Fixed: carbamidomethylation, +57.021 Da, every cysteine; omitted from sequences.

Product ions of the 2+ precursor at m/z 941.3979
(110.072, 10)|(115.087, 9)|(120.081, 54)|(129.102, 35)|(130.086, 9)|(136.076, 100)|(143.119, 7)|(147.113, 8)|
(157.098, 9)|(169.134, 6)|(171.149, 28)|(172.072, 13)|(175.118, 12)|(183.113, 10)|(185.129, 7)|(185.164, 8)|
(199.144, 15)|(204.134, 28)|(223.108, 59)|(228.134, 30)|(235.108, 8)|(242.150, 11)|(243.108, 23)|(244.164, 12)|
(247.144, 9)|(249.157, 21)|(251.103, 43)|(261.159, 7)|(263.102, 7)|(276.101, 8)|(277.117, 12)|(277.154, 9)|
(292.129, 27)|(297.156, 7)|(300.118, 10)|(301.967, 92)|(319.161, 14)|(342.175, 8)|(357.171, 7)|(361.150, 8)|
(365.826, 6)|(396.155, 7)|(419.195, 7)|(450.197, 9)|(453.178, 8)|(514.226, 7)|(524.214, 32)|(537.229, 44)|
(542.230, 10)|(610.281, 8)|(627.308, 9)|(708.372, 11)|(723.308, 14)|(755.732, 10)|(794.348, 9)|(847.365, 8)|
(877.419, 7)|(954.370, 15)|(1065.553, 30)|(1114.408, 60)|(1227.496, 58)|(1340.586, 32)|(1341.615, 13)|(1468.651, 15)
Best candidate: SYYGALLCCAWSMDGK, highly likely
Modified residues: only the fixed ones
Monoisotopic mass: 1880.7896 Da
Precursor mass error: -4.4 ppm
Bonds covered: 13 of 15
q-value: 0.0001
Neutral mass: 1880.781 Da
Annotation:
(110.072, 10) "n/a"|(115.087, 9) "n/a"|(120.081, 54) "n/a"|(129.102, 35) "y1-H2O"|(130.086, 9) "y1-NH3"|(136.076, 100) "Imm-Y"|(143.119, 7) "n/a"|(147.113, 8) "y1"|
(157.098, 9) "n/a"|(169.134, 6) "n/a"|(171.149, 28) "n/a"|(172.072, 13) "n/a"|(175.118, 12) "n/a"|(183.113, 10) "n/a"|(185.129, 7) "internal AL"|(185.164, 8) "n/a"|
(199.144, 15) "n/a"|(204.134, 28) "y2"|(223.108, 59) "a2"|(228.134, 30) "n/a"|(235.108, 8) "n/a"|(242.150, 11) "internal GAL"|(243.108, 23) "n/a"|(244.164, 12) "n/a"|
(247.144, 9) "n/a"|(249.157, 21) "n/a"|(251.103, 43) "b2"|(261.159, 7) "n/a"|(263.102, 7) "n/a"|(276.101, 8) "n/a"|(277.117, 12) "n/a"|(277.154, 9) "n/a"|
(292.129, 27) "internal YGA"|(297.156, 7) "n/a"|(300.118, 10) "n/a"|(301.967, 92) "n/a"|(319.161, 14) "y3"|(342.175, 8) "n/a"|(357.171, 7) "n/a"|(361.150, 8) "n/a"|
(365.826, 6) "n/a"|(396.155, 7) "b3-H2O"|(419.195, 7) "n/a"|(450.197, 9) "y4"|(453.178, 8) "b4-H2O"|(514.226, 7) "a5"|(524.214, 32) "b5-H2O"|(537.229, 44) "y5"|
(542.230, 10) "b5"|(610.281, 8) "n/a"|(627.308, 9) "n/a"|(708.372, 11) "n/a"|(723.308, 14) "y6"|(755.732, 10) "n/a"|(794.348, 9) "y7"|(847.365, 8) "n/a"|
(877.419, 7) "n/a"|(954.370, 15) "y8"|(1065.553, 30) "n/a"|(1114.408, 60) "y9"|(1227.496, 58) "y10"|(1340.586, 32) "y11"|(1341.615, 13) "n/a"|(1468.651, 15) "y13"

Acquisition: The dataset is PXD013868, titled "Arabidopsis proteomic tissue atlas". In terms of species, the sample is from Arabidopsis thaliana. The protease used was trypsin. Spectra were recorded on Q Exactive HF using HCD fragmentation.